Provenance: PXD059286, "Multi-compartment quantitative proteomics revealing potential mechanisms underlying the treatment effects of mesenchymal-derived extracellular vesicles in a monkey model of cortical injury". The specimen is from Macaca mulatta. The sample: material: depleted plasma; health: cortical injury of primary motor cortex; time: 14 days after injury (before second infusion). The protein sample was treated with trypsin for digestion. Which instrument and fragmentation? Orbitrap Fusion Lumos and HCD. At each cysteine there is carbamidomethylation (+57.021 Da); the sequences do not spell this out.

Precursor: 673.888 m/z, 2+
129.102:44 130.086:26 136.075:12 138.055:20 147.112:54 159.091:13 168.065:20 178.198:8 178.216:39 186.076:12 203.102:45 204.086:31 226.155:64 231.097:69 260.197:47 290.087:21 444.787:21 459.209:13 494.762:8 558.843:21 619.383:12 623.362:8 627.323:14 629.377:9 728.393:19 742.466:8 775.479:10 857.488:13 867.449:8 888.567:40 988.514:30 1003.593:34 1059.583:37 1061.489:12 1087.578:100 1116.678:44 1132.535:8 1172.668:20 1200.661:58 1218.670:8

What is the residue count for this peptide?
Residues: 11.

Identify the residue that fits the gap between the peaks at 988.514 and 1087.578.
That is a gap of 99.064, so it matches valine (V) (residue mass 99.068).

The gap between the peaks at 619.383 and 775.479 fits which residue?
The observed gap, 156.096, agrees with the residue mass of arginine (R), 156.101.

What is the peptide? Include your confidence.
{"TELDLRPYVLK": "confident"}

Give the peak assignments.
- 1087.578: b9
- 231.097: b2
- 1200.661: b10
- 147.112: y1
- 260.197: y2
- 203.102: a2
- 129.102: y1-H2O
- 1116.678: y9
- 888.567: y7
- 1059.583: a9
- 1003.593: y8
- 988.514: b8
- 130.086: y1-NH3
- 444.787: y7²⁺
- 558.843: y9²⁺
- 1172.668: a10
- 728.393: b6
- 459.209: b4
- 619.383: y5
- 136.075: imm. Y
- 775.479: y6
- 623.362: y10²⁺
- 494.762: b8²⁺

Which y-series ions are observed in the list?
y1, y2, y5, y6, y7, y8, y9 and y10.

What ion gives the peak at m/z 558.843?
m/z 558.843 corresponds to y9²⁺, i.e. the last 9 residues (LDLRPYVLK), charge 2+.

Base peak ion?
The signal at m/z 1087.578 is annotated b9: the first 9 residues (TELDLRPYV), charge 1+.